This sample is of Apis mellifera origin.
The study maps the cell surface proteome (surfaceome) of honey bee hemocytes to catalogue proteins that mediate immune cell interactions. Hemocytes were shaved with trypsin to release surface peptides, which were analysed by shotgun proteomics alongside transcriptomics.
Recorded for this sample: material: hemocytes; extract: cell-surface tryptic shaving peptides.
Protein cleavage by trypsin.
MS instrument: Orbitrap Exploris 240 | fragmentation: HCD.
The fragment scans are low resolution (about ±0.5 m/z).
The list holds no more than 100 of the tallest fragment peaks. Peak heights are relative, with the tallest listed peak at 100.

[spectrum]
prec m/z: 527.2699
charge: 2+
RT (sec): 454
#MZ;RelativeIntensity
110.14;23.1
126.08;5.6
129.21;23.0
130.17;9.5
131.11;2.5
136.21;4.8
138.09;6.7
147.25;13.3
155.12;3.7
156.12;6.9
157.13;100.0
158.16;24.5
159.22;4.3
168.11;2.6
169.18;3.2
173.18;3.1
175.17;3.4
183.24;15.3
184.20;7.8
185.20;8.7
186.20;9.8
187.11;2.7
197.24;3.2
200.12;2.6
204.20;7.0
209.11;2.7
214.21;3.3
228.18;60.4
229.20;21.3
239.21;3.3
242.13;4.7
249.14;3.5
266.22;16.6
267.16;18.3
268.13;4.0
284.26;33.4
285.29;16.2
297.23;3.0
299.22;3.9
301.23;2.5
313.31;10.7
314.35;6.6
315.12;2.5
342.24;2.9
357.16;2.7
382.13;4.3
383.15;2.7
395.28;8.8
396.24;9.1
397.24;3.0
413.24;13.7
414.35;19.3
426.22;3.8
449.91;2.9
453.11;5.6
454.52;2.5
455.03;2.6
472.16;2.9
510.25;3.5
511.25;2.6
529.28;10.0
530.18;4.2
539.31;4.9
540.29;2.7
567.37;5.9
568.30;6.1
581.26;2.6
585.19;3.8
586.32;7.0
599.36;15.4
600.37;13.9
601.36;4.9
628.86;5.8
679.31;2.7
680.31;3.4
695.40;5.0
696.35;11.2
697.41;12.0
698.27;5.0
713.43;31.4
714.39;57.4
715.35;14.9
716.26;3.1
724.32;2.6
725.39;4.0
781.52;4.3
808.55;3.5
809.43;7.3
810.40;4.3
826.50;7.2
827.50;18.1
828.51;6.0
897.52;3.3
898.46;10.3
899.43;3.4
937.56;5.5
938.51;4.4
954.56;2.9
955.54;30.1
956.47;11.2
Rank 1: VGAINADEHK
Est. probability: 0.99
PTMs: none
Molecular formula: C44H72N14O16
Calculated mass: 1052.5251 Da
Precursor mass error: +0.2 ppm
Intensity explained: 45%
Backbone bonds with an ion: 8 of 9
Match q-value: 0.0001
Protein's organism: Apis mellifera
Measured neutral mass: 1052.525 Da
Order not fixed by the main ion series: A6-D7
Matched peaks:
imm. H	110.14
a(2)+ or y(1)-H2O+	129.21
y(1)+	147.25
b(2)+	157.13
a(3)+	200.12
b(3)+	228.18
y(2)-H2O+	266.22
y(2)-NH3+	267.16
y(2)+	284.26
a(4)+	313.31
y(3)-H2O+	395.28
y(3)-NH3+	396.24
y(3)-NH3+ isotope	397.24
y(3)+	413.24
y(4)-H2O+	510.25
y(5)+	599.36
y(6)-H2O+	695.40
y(6)-NH3+	696.35
y(6)+	713.43
y(7)-H2O+	808.55
y(7)-NH3+	809.43
y(7)-NH3+ isotope	810.40
y(7)+	826.50
y(8)+	897.52
y(9)-NH3+	937.56
y(9)+	954.56